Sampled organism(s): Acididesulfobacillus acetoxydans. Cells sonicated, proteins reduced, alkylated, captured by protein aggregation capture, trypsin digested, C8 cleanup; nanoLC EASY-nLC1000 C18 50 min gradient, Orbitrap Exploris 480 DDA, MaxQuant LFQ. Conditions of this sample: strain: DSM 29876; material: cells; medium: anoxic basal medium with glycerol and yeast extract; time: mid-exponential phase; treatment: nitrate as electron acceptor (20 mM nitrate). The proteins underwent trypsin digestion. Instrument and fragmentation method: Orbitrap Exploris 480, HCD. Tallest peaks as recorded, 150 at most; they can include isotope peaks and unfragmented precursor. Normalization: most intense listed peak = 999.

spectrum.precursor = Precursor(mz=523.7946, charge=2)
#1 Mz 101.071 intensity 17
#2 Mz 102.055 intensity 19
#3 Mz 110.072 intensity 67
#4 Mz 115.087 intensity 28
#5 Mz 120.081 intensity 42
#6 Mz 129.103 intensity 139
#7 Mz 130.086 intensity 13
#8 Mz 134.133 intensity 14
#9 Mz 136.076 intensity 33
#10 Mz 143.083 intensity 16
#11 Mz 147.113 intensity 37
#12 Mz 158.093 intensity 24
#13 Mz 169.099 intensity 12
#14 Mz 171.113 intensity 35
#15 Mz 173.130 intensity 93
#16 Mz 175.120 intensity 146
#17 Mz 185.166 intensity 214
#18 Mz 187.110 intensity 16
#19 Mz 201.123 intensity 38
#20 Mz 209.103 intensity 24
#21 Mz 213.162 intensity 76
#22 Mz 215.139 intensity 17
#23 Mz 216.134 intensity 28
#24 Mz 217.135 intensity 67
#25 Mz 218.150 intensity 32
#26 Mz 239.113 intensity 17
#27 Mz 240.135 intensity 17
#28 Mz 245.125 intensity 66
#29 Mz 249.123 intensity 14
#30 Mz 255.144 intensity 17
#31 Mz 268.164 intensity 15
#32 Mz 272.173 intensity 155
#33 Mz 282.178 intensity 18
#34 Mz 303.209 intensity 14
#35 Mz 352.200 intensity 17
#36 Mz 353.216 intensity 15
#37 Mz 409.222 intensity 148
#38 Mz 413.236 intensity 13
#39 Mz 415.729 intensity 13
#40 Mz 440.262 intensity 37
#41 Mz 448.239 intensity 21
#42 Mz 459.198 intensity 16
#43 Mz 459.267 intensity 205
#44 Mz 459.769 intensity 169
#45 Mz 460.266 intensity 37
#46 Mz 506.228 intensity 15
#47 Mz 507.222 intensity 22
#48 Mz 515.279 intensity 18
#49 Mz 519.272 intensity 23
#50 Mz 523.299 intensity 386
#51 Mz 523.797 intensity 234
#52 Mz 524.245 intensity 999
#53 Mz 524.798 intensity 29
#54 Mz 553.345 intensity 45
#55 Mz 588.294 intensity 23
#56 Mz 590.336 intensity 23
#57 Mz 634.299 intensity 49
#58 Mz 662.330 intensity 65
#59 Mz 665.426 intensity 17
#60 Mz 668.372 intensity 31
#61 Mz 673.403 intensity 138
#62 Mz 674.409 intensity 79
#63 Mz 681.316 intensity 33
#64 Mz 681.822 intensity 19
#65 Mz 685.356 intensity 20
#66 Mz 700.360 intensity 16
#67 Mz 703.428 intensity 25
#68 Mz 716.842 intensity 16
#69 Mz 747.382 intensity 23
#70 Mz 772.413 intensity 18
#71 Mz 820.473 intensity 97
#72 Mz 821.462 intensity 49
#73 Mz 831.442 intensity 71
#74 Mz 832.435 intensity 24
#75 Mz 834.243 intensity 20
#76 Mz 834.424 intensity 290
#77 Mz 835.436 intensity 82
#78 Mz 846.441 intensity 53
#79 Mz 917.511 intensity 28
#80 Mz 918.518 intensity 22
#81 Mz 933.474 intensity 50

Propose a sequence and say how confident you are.
IVSLDATEAK
Confidence: 0.99
Could also be: none

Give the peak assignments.
- 102.055: imm E
- 129.103: y1-H2O
- 130.086: y1-NH3
- 147.113: y1
- 185.166: a2
- 201.123: y2-NH3
- 213.162: b2
- 218.150: y2
- 282.178: b3-H2O
- 448.239: y4
- 515.279: precursor-NH3^2+
- 519.272: y5
- 634.299: y6
- 747.382: y7
- 834.424: y8
- 933.474: y9

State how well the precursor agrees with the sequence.
The error is +8.7 ppm, given a calculated m/z of 523.7900.

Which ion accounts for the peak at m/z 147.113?
The m/z 147.113 peak is y1, meaning the last residue (K), charge 1+.